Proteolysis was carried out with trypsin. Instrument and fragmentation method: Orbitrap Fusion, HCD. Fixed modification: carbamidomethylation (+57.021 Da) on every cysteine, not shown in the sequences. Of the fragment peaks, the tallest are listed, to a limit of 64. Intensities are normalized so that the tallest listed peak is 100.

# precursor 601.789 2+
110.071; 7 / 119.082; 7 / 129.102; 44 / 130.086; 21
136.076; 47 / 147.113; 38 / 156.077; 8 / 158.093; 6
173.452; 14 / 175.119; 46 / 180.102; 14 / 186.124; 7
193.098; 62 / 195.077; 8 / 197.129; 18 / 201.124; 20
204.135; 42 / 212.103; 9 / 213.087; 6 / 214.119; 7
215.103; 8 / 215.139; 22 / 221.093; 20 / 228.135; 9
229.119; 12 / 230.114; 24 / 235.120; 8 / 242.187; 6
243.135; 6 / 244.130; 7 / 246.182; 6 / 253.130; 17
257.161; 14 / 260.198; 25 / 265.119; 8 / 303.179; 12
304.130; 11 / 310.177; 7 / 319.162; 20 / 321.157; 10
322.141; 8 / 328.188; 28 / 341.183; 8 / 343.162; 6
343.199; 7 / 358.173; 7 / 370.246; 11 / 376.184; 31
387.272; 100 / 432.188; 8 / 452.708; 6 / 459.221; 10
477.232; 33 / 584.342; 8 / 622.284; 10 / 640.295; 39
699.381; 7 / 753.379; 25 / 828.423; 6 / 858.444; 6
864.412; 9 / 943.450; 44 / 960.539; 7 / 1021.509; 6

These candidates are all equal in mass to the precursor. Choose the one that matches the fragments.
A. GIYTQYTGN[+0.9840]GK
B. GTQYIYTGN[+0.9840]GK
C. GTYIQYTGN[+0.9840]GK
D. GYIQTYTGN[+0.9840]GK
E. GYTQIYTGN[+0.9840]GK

E

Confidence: firm
Annotation:
147.113: y1
204.135: y2
319.162: y3
376.184: y4
477.232: y5
640.295: y6
753.379: y7
221.093: b2
322.141: b3
129.102: y1-H2O
130.086: y1-NH3
186.124: y2-H2O
358.173: y4-H2O
459.221: y5-H2O
230.114: y5-H2O 2+
622.284: y6-H2O
864.412: y8-NH3
304.130: b3-H2O
432.188: b4-H2O
193.098: a2
265.119: internal YT
343.199: internal TQI
136.076: immonium Y